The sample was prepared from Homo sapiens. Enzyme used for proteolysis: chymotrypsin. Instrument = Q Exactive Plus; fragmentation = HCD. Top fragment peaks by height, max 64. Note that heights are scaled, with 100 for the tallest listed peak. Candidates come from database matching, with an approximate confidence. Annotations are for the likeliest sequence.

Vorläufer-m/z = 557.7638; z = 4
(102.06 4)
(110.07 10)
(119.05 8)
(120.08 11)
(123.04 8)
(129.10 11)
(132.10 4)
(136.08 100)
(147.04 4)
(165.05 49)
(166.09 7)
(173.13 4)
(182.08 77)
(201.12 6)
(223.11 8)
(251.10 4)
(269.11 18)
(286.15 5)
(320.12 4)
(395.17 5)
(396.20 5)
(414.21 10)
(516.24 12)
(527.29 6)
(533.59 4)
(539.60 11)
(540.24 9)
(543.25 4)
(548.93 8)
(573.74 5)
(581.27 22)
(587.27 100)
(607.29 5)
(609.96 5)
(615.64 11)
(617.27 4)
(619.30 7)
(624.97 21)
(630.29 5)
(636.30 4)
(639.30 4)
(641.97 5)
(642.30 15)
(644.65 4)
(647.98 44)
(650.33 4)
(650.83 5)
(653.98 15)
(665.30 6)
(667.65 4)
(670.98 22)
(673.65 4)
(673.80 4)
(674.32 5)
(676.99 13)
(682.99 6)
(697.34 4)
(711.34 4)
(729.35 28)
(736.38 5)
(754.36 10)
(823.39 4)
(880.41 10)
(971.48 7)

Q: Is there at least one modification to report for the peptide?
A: No modifications to list.

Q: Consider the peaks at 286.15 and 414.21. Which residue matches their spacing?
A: For a gap of 128.06, the match is glutamine (Q), with residue mass 128.06.

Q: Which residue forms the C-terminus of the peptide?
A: Tyrosine [Y].

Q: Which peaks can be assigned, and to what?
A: 182.08 y1, 269.11 y2, 286.15 b2, 414.21 b3, 527.29 b4, 729.35 b6, 971.48 b8, 697.34 b11 2+, 754.36 b12 2+, 548.93 b13 3+, 880.41 b14 2+, 587.27 b14 3+, 624.97 b15 3+, 653.98 b16 3+, 682.99 b17 3+, 251.10 y2-H2O, 396.20 b3-H2O, 711.34 b6-H2O, 102.06 a1, 173.13 int. LS-CO, 201.12 int. LS, 110.07 imm(H), 136.08 imm(Y)

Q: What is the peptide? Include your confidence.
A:
#1 ERQLSDIEERHNHDLSSY (0.99)

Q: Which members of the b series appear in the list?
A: b2, b3, b4, b6, b8, b11, b12, b13, b14, b15, b16 and b17.